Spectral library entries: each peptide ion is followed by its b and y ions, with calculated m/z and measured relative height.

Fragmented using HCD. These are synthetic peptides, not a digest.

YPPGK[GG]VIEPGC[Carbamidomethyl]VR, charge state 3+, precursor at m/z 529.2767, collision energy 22
175.119 , 2 "y1+"
261.123 , 26 "b2+"
274.187 , 2 "y2+"
294.650 , 51 "y5++"
329.171 , 1 "b5++"
359.171 , 2 "y6++"
378.706 , 4 "b6++"
415.713 , 2 "y7++"
434.218 , 3 "y3+"
435.248 , 10 "b7++"
499.769 , 28 "b8++"
548.295 , 1 "b9++"
586.316 , 2 "y9++"
588.292 , 100 "y5+"
614.827 , 2 "y10++"
657.336 , 5 "b5+"
663.353 , 96 "y11++"
711.880 , 7 "y12++"
717.335 , 24 "y6+"
756.404 , 14 "b6+"
830.419 , 7 "y7+"
869.488 , 7 "b7+"
929.487 , 2 "y8+"
998.531 , 18 "b8+"

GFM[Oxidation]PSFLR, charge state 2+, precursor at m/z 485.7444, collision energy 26
175.119 , 3 "y1+"
205.097 , 14 "b2+"
288.203 , 1 "y2+"
310.182 , 2 "y5++"
352.133 , 13 "b3+"
383.699 , 23 "y6++"
435.271 , 1 "y3+"
522.303 , 3 "y4+"
619.356 , 100 "y5+"
766.392 , 13 "y6+"

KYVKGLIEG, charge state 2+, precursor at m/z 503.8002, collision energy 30
205.082 , 62 "y2+"
292.166 , 22 "b2+"
318.166 , 24 "y3+"
345.221 , 11 "b6++"
391.234 , 49 "b3+"
401.763 , 27 "b7++"
466.284 , 49 "b8++"
488.271 , 5 "y5+"
519.329 , 30 "b4+"
576.350 , 8 "b5+"
616.366 , 43 "y6+"
689.434 , 57 "b6+"
715.435 , 78 "y7+"
802.519 , 100 "b7+"
878.498 , 89 "y8+"
931.561 , 3 "b8+"

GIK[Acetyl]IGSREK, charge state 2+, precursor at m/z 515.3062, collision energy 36
147.113 , 3 "y1+"
171.113 , 14 "b2+"
341.218 , 46 "b3+"
430.253 , 27 "y7++"
432.257 , 2 "y3+"
486.795 , 3 "y8++"
519.289 , 7 "y4+"
576.310 , 100 "y5+"
689.394 , 82 "y6+"
859.500 , 48 "y7+"

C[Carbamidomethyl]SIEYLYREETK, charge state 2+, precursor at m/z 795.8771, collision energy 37
147.113 , 42 "y1+"
248.070 , 100 "b2+"
248.160 , 20 "y2+"
361.154 , 34 "b3+"
825.410 , 53 "y6+"
938.494 , 67 "y7+"
1101.557 , 88 "y8+"
1230.600 , 80 "y9+"
1343.684 , 23 "y10+"

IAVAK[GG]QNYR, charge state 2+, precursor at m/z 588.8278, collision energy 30
175.119 , 12 "y1+"
185.128 , 55 "b2+"
284.197 , 22 "b3+"
338.182 , 7 "y2+"
355.234 , 2 "b4+"
411.714 , 14 "y5++"
447.233 , 36 "y6++"
452.225 , 13 "y3+"
496.767 , 53 "y7++"
532.286 , 28 "y8++"
580.284 , 43 "y4+"
597.372 , 5 "b5+"
822.422 , 45 "y5+"
893.459 , 100 "y6+"
992.527 , 51 "y7+"
1063.564 , 23 "y8+"

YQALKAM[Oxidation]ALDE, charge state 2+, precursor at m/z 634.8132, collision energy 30
148.060 , 22 "y1+"
263.087 , 66 "y2+"
292.129 , 100 "b2+"
363.166 , 38 "b3+"
376.171 , 3 "y3+"
411.713 , 4 "b7++"
447.231 , 13 "b8++"
476.250 , 8 "b4+"
561.287 , 6 "b10++"
665.281 , 5 "y6+"
675.382 , 5 "b6+"
793.376 , 16 "y7+"
822.418 , 8 "b7+"
893.455 , 25 "b8+"
906.460 , 17 "y8+"
977.497 , 67 "y9+"
1006.539 , 13 "b9+"
1105.556 , 3 "y10+"
1121.566 , 7 "b10+"

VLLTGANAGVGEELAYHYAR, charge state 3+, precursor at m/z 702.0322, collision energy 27
175.119 , 4 "y1+"
213.160 , 86 "b2+"
246.156 , 5 "y2+"
326.244 , 12 "b3+"
390.693 , 1 "y6++"
409.219 , 9 "y3+"
427.292 , 7 "b4+"
447.235 , 2 "y7++"
546.278 , 16 "y4+"
576.278 , 1 "y9++"
604.788 , 16 "y10++"
654.323 , 5 "y11++"
682.833 , 26 "y12++"
709.342 , 17 "y5+"
718.352 , 19 "y13++"
775.373 , 25 "y14++"
780.379 , 16 "y6+"
810.892 , 16 "y15++"
839.403 , 69 "y16++"
889.926 , 100 "y17++"
893.463 , 11 "y7+"
946.469 , 78 "y18++"
1003.010 , 5 "y19++"
1022.505 , 9 "y8+"
1151.548 , 6 "y9+"
1208.569 , 42 "y10+"
1307.638 , 7 "y11+"
1364.659 , 17 "y12+"
1435.696 , 4 "y13+"

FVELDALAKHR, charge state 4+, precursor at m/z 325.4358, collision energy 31
156.593 , 3 "y2++"
175.119 , 45 "y1+"
220.640 , 10 "y3++"
247.144 , 69 "b2+"
256.159 , 40 "y4++"
312.178 , 66 "y2+"
312.701 , 37 "y5++"
348.219 , 28 "y6++"
376.187 , 35 "b3+"
405.733 , 15 "y7++"
440.273 , 49 "y3+"
462.275 , 2 "y8++"
489.271 , 3 "b4+"
494.279 , 8 "b9++"
511.310 , 100 "y4+"
604.298 , 1 "b5+"
624.394 , 13 "y5+"
695.431 , 3 "y6+"
810.458 , 3 "y7+"

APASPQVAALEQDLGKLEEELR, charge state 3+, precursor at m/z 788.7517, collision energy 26
169.097 , 23 "b2+"
175.119 , 3 "y1+"
240.134 , 12 "b3+"
288.203 , 9 "y2+"
327.166 , 33 "b4+"
417.246 , 2 "y3+"
458.759 , 1 "y7++"
487.269 , 4 "y8++"
543.811 , 5 "y9++"
546.288 , 2 "y4+"
552.278 , 2 "b6+"
601.325 , 1 "y10++"
651.346 , 6 "b7+"
665.354 , 4 "y11++"
675.331 , 5 "y5+"
722.383 , 4 "b8+"
729.875 , 3 "y12++"
786.417 , 5 "y13++"
788.415 , 12 "y6+"
793.420 , 3 "b9+"
821.936 , 7 "y14++"
845.462 , 1 "b17++"
857.455 , 21 "y15++"
906.504 , 3 "b10+"
906.989 , 11 "y16++"
916.510 , 2 "y7+"
971.018 , 5 "y17++"
973.531 , 8 "y8+"
1019.544 , 100 "y18++"
1035.547 , 2 "b11+"
1039.026 , 2 "b20++"
1063.060 , 26 "y19++"
1086.615 , 3 "y9+"
1098.579 , 34 "y20++"
1147.105 , 2 "y21++"
1201.642 , 2 "y10+"
1278.632 , 3 "b13+"
1329.701 , 2 "y11+"
1458.743 , 2 "y12+"
1713.902 , 1 "y15+"

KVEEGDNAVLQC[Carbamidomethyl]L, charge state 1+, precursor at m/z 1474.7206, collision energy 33
228.171 , 4 "b2+"
292.133 , 18 "y2+"
357.213 , 9 "b3+"
420.191 , 9 "y3+"
486.256 , 13 "b4+"
533.275 , 9 "y4+"
543.277 , 7 "b5+"
632.344 , 3 "y5+"
658.304 , 39 "b6+"
772.347 , 20 "b7+"
843.384 , 62 "b8+"
942.453 , 100 "b9+"
1055.537 , 51 "b10+"
1183.595 , 31 "b11+"
1343.626 , 9 "b12+"

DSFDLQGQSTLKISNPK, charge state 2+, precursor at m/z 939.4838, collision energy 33
147.113 , 8 "y1+"
203.066 , 31 "b2+"
244.166 , 81 "y2+"
350.135 , 29 "b3+"
358.208 , 7 "y3+"
445.241 , 39 "y4+"
465.162 , 99 "b4+"
558.325 , 32 "y5+"
578.246 , 32 "b5+"
586.835 , 8 "y11++"
650.865 , 8 "y12++"
686.420 , 36 "y6+"
707.407 , 12 "y13++"
764.920 , 6 "y14++"
799.504 , 10 "y7+"
838.454 , 20 "y15++"
881.970 , 9 "y16++"
900.551 , 23 "y8+"
987.583 , 40 "y9+"
1115.642 , 6 "y10+"
1172.663 , 100 "y11+"
1300.722 , 41 "y12+"

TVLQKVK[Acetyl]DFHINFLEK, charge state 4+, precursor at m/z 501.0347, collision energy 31
147.113 , 30 "y1+"
201.123 , 50 "b2+"
276.155 , 13 "y2+"
314.207 , 2 "b3+"
389.239 , 9 "y3+"
450.751 , 18 "y7++"
520.624 , 16 "y12+++"
524.285 , 42 "y8++"
536.308 , 4 "y4+"
563.310 , 9 "y13+++"
601.005 , 70 "y14+++"
634.028 , 15 "y15+++"
650.351 , 24 "y5+"
666.851 , 36 "y10++"
716.385 , 45 "y11++"
763.435 , 33 "y6+"
780.433 , 100 "y12++"
844.462 , 9 "y13++"
900.494 , 9 "y7+"
1047.562 , 3 "y8+"
1162.589 , 9 "y9+"
1332.695 , 3 "y10+"

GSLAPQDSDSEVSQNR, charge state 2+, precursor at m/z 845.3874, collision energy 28
175.119 , 2 "y1+"
258.145 , 23 "b3+"
289.162 , 2 "y2+"
329.182 , 11 "b4+"
417.220 , 2 "y3+"
504.252 , 13 "y4+"
603.321 , 6 "y5+"
632.774 , 2 "y11++"
681.300 , 100 "y12++"
716.819 , 14 "y13++"
732.363 , 2 "y6+"
819.396 , 10 "y7+"
934.422 , 4 "y8+"
1021.454 , 9 "y9+"
1136.481 , 14 "y10+"
1264.540 , 4 "y11+"
1361.593 , 50 "y12+"
1432.630 , 2 "y13+"